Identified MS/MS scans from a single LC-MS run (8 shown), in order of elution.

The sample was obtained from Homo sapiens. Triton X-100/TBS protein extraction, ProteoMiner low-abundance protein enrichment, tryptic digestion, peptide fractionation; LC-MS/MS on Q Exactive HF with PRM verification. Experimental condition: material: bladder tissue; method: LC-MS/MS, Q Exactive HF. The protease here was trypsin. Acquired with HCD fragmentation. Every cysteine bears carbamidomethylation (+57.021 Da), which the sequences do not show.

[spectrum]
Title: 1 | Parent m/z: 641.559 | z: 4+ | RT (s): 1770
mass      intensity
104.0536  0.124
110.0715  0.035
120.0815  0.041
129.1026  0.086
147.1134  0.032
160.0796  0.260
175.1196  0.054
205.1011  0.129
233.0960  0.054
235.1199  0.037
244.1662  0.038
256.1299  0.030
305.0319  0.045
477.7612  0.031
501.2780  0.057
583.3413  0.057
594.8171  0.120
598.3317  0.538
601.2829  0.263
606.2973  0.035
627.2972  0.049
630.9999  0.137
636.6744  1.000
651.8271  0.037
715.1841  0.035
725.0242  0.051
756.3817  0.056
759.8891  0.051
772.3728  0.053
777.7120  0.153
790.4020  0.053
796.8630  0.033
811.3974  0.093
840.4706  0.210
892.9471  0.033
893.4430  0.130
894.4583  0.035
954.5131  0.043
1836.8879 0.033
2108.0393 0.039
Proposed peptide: MTGTGM[Oxidation]LAHEGSSVPHNPNKPSAAR (85%)
Elemental formula: C105H171N35O36S2; Cleavages seen: 10 of 24; From protein: Intermembrane lipid transfer protein VPS13D (VPS13D, Q5THJ4)
Interpreted peaks: [(175.1196, "y1+ +R"), (501.2780, "y5+"), (840.4706, "y8+ +PNK"), (954.5131, "y9+ +N"), (477.7612, "y9++"), (594.8171, "y11++ +PH"), (759.8891, "y15++"), (892.9471, "y17++ +HE"), (725.0242, "y21+++"), (777.7120, "y23+++ +GT"), (811.3974, "y24+++ +T"), (233.0960, "b2+ +MT"), (205.1011, "a2+"), (256.1299, "int. PSA"), (104.0536, "imm. M"), (110.0715, "imm. H")]

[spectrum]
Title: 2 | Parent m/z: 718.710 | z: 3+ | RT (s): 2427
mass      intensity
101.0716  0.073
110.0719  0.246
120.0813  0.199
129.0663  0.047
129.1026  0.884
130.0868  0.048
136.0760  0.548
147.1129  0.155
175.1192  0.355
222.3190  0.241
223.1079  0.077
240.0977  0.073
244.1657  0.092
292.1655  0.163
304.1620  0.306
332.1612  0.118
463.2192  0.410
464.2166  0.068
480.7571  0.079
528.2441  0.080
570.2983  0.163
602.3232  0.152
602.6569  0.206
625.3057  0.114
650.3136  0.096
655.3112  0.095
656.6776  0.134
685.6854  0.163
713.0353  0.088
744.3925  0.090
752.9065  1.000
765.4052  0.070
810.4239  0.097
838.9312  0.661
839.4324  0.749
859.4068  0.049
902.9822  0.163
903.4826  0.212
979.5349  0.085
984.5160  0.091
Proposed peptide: VSYKGDPIVQHRPMLEER (90%)
Elemental formula: C94H152N28O28S; Cleavages seen: 8 of 17; From protein: Signal transducer and activator of transcription 3 (STAT3, P40763)
Interpreted peaks: [(175.1192, "y1+ +R"), (304.1620, "y2+ +E"), (752.9065, "y12++"), (810.4239, "y13++ +D"), (838.9312, "y14++ +G"), (902.9822, "y15++ +K"), (602.3232, "y15+++"), (984.5160, "y16++ +Y"), (656.6776, "y16+++"), (685.6854, "y17+++ +S"), (650.3136, "b6+"), (744.3925, "y12-NH3++"), (332.1612, "b3-H2O+"), (713.0353, "precursor-NH3+++"), (292.1655, "int. YK"), (464.2166, "int. YKGD"), (101.0716, "imm. Q"), (110.0719, "imm. H"), (136.0760, "imm. Y"), (602.6569, "y15+++ iso1"), (839.4324, "y14++ iso1"), (903.4826, "y15++ iso1")]

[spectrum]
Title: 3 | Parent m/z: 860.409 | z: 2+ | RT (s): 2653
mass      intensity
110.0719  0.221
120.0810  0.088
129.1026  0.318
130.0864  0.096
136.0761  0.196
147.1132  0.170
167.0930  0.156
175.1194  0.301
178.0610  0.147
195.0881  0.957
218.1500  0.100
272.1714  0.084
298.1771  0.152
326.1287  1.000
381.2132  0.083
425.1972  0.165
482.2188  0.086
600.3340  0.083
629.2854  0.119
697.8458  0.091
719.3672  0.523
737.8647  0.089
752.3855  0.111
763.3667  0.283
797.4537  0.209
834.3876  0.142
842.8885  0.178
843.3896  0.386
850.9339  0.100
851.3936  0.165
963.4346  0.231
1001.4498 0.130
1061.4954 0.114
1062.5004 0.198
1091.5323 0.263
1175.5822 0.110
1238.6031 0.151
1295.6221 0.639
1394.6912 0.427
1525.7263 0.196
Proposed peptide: GHMVGFKEDHYMLR (99%)
Elemental formula: C76H114N22O20S2; Cleavages seen: 9 of 13; From protein: Integrin beta-4 (ITGB4, P16144)
Interpreted peaks: [(175.1194, "y1+ +R"), (719.3672, "y5+"), (834.3876, "y6+ +D"), (963.4346, "y7+ +E"), (1091.5323, "y8+ +K"), (1238.6031, "y9+ +F"), (1295.6221, "y10+ +G"), (1394.6912, "y11+ +V"), (697.8458, "y11++"), (1525.7263, "y12+ +M"), (763.3667, "y12++"), (195.0881, "b2+ +GH"), (326.1287, "b3+ +M"), (425.1972, "b4+ +V"), (482.2188, "b5+ +G"), (629.2854, "b6+ +F"), (1001.4498, "b9+ +KED"), (167.0930, "a2+"), (110.0719, "imm. H"), (120.0810, "imm. F"), (136.0761, "imm. Y")]

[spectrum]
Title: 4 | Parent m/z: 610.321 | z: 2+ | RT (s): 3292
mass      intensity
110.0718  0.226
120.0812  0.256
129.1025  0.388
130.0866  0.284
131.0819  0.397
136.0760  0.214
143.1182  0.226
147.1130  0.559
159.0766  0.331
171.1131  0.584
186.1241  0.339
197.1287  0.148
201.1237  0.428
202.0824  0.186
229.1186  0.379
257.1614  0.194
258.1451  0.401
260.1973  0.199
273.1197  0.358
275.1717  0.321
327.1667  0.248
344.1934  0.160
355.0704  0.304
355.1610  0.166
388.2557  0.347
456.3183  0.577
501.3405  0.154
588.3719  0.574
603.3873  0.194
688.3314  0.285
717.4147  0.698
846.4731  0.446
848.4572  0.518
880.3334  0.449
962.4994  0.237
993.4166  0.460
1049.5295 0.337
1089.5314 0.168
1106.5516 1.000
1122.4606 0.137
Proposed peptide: IGSNMESLLQK (99%)
Elemental formula: C51H90N14O18S; Cleavages seen: 10 of 10; From protein: Protein TASOR (TASOR, Q9UK61)
Interpreted peaks: [(147.1130, "y1+ +K"), (275.1717, "y2+ +Q"), (388.2557, "y3+ +L"), (501.3405, "y4+ +L"), (588.3719, "y5+ +S"), (717.4147, "y6+ +E"), (848.4572, "y7+ +M"), (962.4994, "y8+ +N"), (1049.5295, "y9+ +S"), (1106.5516, "y10+ +G"), (171.1131, "b2+ +IG"), (258.1451, "b3+ +S"), (129.1025, "y1-H2O+"), (130.0866, "y1-NH3+"), (257.1614, "y2-H2O+"), (1089.5314, "y10-NH3+"), (355.1610, "b4-NH3+"), (143.1182, "a2+"), (201.1237, "int. SL"), (202.0824, "int. SN")]

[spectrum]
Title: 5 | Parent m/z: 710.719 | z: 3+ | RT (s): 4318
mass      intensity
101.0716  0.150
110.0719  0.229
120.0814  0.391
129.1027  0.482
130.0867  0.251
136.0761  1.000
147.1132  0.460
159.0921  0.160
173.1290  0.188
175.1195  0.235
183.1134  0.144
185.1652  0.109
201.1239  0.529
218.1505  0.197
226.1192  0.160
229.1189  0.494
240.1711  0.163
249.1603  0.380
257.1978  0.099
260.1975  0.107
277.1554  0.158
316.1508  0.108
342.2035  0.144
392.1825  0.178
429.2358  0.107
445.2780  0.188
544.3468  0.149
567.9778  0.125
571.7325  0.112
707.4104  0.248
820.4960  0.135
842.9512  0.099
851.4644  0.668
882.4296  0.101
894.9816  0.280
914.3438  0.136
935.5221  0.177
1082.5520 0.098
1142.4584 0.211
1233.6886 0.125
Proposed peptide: LDISPQDKGQLDLYVNIAK (99%)
Elemental formula: C95H156N24O31; Cleavages seen: 12 of 18; From protein: Patatin-like phospholipase domain-containing protein 4 (PNPLA4, P41247)
Interpreted peaks: [(147.1132, "y1+ +K"), (218.1505, "y2+ +A"), (445.2780, "y4+ +NI"), (544.3468, "y5+ +V"), (707.4104, "y6+ +Y"), (820.4960, "y7+ +L"), (935.5221, "y8+ +D"), (1233.6886, "y11+ +GQL"), (851.4644, "y15++"), (894.9816, "y16++ +S"), (229.1189, "b2+ +LD"), (342.2035, "b3+ +I"), (429.2358, "b4+ +S"), (1082.5520, "b10+"), (129.1027, "y1-H2O+"), (130.0867, "y1-NH3+"), (842.9512, "y15-NH3++"), (201.1239, "a2+"), (226.1192, "int. PQ"), (249.1603, "int. LY-CO"), (277.1554, "int. LY"), (316.1508, "int. DIS"), (392.1825, "int. DLY"), (101.0716, "imm. Q"), (136.0761, "imm. Y")]

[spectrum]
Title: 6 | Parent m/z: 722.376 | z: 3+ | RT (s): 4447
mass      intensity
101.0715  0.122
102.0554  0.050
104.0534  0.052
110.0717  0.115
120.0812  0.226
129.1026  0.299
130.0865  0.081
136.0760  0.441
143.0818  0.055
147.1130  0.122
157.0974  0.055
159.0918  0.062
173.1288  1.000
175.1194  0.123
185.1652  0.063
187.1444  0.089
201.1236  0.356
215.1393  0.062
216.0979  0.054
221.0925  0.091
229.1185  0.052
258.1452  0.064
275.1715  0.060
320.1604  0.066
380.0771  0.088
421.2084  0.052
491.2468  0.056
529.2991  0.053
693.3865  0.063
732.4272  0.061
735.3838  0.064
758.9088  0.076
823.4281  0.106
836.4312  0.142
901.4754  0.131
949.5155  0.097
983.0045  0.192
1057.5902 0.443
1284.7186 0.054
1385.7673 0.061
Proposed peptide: TVYGVEMTNLPLDKLSEQK (99%)
Elemental formula: C95H157N23O32S; Cleavages seen: 12 of 18; From protein: Ral GTPase-activating protein subunit alpha-2 (RALGAPA2, Q2PPJ7)
Interpreted peaks: [(147.1130, "y1+ +K"), (275.1715, "y2+ +Q"), (491.2468, "y4+ +SE"), (732.4272, "y6+ +KL"), (1057.5902, "y9+ +PLD"), (529.2991, "y9++"), (1284.7186, "y11+ +NL"), (1385.7673, "y12+ +T"), (693.3865, "y12++"), (758.9088, "y13++ +M"), (823.4281, "y14++ +E"), (901.4754, "y16++ +GV"), (983.0045, "y17++ +Y"), (201.1236, "b2+ +TV"), (421.2084, "b4+ +YG"), (129.1026, "y1-H2O+"), (130.0865, "y1-NH3+"), (258.1452, "y2-NH3+"), (173.1288, "a2+"), (157.0974, "int. GV"), (216.0979, "int. TN"), (221.0925, "int. YG"), (229.1185, "int. VE"), (320.1604, "int. VYG"), (101.0715, "imm. Q"), (102.0554, "imm. E"), (104.0534, "imm. M"), (136.0760, "imm. Y")]

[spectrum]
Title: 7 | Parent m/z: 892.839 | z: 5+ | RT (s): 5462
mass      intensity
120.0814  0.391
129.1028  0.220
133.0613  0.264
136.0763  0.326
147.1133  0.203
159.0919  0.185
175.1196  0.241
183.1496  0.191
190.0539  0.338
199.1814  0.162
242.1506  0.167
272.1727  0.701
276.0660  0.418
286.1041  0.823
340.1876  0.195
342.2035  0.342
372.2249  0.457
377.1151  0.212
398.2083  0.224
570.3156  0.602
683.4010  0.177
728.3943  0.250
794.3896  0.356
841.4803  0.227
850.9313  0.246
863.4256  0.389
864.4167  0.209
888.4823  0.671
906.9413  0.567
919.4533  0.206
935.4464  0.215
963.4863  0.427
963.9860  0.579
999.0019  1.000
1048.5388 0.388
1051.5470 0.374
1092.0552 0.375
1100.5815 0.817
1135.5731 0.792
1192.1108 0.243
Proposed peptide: DCTPIEYPKPDGQISFDLLSSVALSGTNHEHDQPAHLTLR selected as M+1 (90%)
Elemental formula: C194H300N54O65S; Cleavages seen: 11 of 39; From protein: Electron transfer flavoprotein-ubiquinone oxidoreductase, mitochondrial (ETFDH, Q16134)
Interpreted peaks: [(175.1196, "y1+ +R"), (863.4256, "y15++"), (906.9413, "y16++ +S"), (963.4863, "y17++ +L"), (999.0019, "y18++ +A"), (1048.5388, "y19++ +V"), (1092.0552, "y20++ +S"), (1135.5731, "y21++ +S"), (1192.1108, "y22++ +L"), (276.0660, "b2+ +DC"), (377.1151, "b3+ +T"), (372.2249, "y3-NH3+"), (242.1506, "int. QI"), (340.1876, "int. PIE"), (342.2035, "int. DLL"), (120.0814, "imm. F"), (136.0763, "imm. Y"), (963.9860, "y17++ iso1")]

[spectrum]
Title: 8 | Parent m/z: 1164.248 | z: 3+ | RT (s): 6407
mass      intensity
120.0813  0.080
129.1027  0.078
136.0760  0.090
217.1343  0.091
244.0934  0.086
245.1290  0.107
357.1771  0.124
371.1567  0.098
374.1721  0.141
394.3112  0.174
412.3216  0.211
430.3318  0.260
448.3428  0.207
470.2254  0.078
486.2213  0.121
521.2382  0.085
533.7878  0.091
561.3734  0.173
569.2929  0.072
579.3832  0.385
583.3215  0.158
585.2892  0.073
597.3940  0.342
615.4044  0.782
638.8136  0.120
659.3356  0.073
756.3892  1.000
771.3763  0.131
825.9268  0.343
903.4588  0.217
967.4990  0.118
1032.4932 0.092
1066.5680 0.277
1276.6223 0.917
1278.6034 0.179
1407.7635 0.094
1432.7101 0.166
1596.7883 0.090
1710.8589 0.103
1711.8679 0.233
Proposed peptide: SAIRDNNPVVVLENELMYGVPFEFPPEAQSK selected as M+1 (90%)
Elemental formula: C157H241N39O49S; Cleavages seen: 12 of 30; From protein: Pyruvate dehydrogenase E1 component subunit beta, mitochondrial (PDHB, P11177)
Interpreted peaks: [(659.3356, "y6+"), (756.3892, "y7+ +P"), (903.4588, "y8+ +F"), (1032.4932, "y9+ +E"), (1276.6223, "y11+ +PF"), (638.8136, "y11++"), (1432.7101, "y13+ +GV"), (771.3763, "b7+"), (967.4990, "b9+ +PV"), (1066.5680, "b10+ +V"), (533.7878, "b10++"), (583.3215, "b11++ +V"), (1407.7635, "b13+ +LE"), (825.9268, "b15++ +NE"), (129.1027, "y1-H2O+"), (217.1343, "int. PF-CO"), (244.0934, "int. EN"), (245.1290, "int. PF"), (357.1771, "int. LEN"), (374.1721, "int. ELM"), (486.2213, "int. LENE"), (521.2382, "int. PFEF"), (120.0813, "imm. F"), (136.0760, "imm. Y")]